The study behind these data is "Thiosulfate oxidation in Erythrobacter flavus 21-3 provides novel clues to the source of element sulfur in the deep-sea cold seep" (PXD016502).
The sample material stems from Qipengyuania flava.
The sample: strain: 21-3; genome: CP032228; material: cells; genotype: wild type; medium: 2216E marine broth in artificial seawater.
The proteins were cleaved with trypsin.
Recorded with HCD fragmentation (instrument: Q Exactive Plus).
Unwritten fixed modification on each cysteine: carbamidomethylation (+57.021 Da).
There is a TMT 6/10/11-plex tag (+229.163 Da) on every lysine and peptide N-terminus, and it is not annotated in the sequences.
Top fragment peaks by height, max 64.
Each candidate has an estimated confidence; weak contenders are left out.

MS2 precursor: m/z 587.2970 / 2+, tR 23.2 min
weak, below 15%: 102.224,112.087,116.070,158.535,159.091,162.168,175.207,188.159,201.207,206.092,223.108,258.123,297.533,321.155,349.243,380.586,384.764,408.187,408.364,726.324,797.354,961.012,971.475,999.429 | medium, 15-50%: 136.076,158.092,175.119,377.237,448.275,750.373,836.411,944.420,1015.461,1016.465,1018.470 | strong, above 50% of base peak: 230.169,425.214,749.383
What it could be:
- FAWDSYR: 99%
Molecular formula: C53[13C]4H77N12[15N]O14
Monoisotopic mass: 1172.5817 Da
Matched intensity: 67%
Bonds covered: 5 of 6
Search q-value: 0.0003
Peak annotations: imm. R-NH3 at 112.087, imm. Y at 136.076, y_1-NH3 at 158.092, imm. W at 159.091, y_1 at 175.119, intact tag at 230.169, AW internal at 258.123, y_2-NH3 at 321.155, a_1 at 349.243, b_1 at 377.237, y_3-NH3 at 408.187, y_3 at 425.214, b_2 at 448.275, y_5 at 726.324, b_4 at 749.383, y_6 at 797.354, b_5 at 836.411